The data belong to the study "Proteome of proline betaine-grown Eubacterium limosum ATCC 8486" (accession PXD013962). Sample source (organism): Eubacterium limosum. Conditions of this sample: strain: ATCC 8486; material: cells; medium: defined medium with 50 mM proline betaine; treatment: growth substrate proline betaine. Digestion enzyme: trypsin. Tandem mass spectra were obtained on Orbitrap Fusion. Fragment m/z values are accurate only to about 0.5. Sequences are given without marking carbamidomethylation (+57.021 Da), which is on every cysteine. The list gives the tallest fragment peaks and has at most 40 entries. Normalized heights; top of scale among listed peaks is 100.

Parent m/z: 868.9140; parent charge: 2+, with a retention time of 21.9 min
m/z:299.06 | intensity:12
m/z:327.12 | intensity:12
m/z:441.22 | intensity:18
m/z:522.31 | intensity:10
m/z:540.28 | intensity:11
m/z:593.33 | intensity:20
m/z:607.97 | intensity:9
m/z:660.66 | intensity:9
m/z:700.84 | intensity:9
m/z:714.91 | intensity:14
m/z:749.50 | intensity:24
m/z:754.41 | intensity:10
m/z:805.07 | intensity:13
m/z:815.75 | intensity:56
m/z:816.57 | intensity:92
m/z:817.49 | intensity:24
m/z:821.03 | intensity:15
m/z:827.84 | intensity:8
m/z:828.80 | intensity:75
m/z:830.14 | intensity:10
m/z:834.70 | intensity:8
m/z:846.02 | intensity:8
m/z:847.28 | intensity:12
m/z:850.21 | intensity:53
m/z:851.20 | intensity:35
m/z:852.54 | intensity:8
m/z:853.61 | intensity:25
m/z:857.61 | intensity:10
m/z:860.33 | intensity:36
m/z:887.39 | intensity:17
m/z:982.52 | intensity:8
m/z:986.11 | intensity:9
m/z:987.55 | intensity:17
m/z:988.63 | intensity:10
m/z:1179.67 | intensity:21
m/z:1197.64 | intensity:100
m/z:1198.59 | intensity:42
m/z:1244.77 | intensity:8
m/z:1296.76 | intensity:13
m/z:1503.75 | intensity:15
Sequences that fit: {"YYNVPLHTGAGNTDSK": "90%"}
Modifications: none
Formula: C76H113N21O26
Calculated monoisotopic mass: 1735.8166 Da
Error: -1.8 ppm
Cleavages seen: 7 of 15
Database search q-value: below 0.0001
Stretches of unproven order: P5-L6, G9-D14, S15-K16
Peak annotations: 299.06 [a2], 327.12 [b2], 441.22 [b3], 522.31 [b4-H2O], 540.28 [b4], 749.50 [y8], 850.21 [y9], 851.20 [y9 isotope], 860.33 [parent-H2O++], 887.39 [b7], 987.55 [y10], 1179.67 [y12-H2O], 1197.64 [y12], 1198.59 [y12 isotope], 1296.76 [y13], 1503.75 [b14]